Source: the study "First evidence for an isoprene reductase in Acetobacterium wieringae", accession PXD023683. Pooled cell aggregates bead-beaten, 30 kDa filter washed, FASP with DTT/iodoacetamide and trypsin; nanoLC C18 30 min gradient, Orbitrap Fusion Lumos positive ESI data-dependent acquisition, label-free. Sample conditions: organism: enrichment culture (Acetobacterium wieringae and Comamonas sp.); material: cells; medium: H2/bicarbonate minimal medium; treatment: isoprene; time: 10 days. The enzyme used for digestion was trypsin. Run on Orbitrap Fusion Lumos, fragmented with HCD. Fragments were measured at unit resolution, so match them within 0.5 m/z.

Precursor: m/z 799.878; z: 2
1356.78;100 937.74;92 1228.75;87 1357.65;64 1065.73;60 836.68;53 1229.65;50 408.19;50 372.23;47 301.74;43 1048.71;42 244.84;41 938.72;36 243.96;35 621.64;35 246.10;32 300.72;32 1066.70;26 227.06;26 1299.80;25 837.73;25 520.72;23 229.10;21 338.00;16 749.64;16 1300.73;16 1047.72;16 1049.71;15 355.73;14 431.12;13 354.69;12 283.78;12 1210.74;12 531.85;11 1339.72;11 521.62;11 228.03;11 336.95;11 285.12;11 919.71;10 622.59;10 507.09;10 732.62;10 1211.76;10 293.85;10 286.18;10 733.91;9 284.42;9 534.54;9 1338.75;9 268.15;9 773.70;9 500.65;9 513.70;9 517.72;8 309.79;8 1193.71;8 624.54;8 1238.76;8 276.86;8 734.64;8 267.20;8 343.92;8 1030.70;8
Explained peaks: y4 520.72, y5 621.64, y6 749.64, y7 836.68, y8 937.74, y9 1065.73, y10 1228.75, y11 1299.80, y12 1356.78, b5 534.54, y6-NH3 732.62, y8-H2O 919.71, y9-H2O 1047.72, y10-H2O 1210.74, y5 isotope 622.59, y7 isotope 837.73, y8 isotope 938.72, y9 isotope 1066.70, y10-H2O isotope 1211.76, y10 isotope 1229.65, y11 isotope 1300.73, y12 isotope 1357.65
Leading candidate: NQGAYQTSQTLMEK
Confidence: high, 99%
PTMs: none | Chemical formula: C66H107N19O25S | Monoisotopic mass: 1597.7406 Da | Intensity explained: 53% | Bond coverage: 9 of 13